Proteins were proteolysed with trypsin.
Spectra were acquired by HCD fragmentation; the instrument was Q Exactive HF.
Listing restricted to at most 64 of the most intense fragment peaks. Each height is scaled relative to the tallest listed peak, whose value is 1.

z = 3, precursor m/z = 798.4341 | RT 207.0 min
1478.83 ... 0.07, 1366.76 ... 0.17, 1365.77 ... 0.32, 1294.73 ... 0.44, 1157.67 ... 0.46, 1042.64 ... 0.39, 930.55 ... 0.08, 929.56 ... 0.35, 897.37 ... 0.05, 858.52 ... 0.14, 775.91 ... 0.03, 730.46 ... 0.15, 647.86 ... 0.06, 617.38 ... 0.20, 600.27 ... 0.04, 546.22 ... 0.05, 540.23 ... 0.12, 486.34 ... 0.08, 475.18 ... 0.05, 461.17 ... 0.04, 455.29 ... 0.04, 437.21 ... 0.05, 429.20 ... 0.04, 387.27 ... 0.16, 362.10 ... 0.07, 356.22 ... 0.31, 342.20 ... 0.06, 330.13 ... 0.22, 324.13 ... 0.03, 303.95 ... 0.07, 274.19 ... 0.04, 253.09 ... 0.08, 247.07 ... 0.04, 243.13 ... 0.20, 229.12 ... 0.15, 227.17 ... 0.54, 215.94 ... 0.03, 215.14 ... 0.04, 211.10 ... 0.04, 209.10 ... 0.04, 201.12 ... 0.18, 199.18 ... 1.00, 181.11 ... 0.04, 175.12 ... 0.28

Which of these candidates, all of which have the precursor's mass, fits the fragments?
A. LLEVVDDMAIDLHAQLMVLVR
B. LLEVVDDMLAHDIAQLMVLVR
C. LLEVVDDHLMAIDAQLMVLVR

The answer is B, LLEVVDDMLAHDIAQLMVLVR.

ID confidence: 99%
Interpreted peaks: a2 (199.18), b2 (227.17), y10 (1157.67), y11 (1294.73), y9 (1042.64), y8 (929.56), y12 (1365.77), b3 (356.22), y1 (175.12), int(VDD) (330.13), int(LE) (243.13), y5 (617.38), int(EV-CO) (201.12), y3 (387.27), y6 (730.46), int(EV) (229.12), y7 (858.52), y4 (486.34), int(HD) (253.09), y13 (1478.83), int(DDM) (362.10), y11 2+ (647.86), int(LEV) (342.20), int(LAHD) (437.21), int(DDML) (475.18), int(VVDD) (429.20), int(AH-CO) (181.11), int(AH) (209.10), int(VDDM) (461.17), b4 (455.29), int(LE-CO) (215.14), y2 (274.19), int(DM) (247.07)